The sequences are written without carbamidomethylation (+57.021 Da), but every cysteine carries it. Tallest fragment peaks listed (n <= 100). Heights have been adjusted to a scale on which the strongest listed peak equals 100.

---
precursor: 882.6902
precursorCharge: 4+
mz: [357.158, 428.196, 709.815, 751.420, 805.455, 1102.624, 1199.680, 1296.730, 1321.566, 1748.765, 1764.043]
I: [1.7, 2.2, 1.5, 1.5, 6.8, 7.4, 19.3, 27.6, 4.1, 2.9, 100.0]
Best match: CTEEGKW(kyn)SPELPVCAPIICPPPSIPTFATLR, less likely, 35%
Precursor neutral mass: 3526.732 Da
Interpreted peaks: 357.16 is PVC internal, 428.20 is PVCA internal, 709.82 is b12(2+), 805.46 is y7, 1102.62 is y10, 1199.68 is y11, 1296.73 is y12, 1321.57 is b11, 1748.77 is b15

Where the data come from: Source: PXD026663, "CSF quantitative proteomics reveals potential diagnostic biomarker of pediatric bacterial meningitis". Source organism: Homo sapiens. Experimental condition: material: cerebrospinal fluid. Enzyme used for proteolysis: trypsin. Instrument for these spectra: Q Exactive. Peaks come from MaxQuant's processed lists, in which most multiply charged fragments are given as 1+.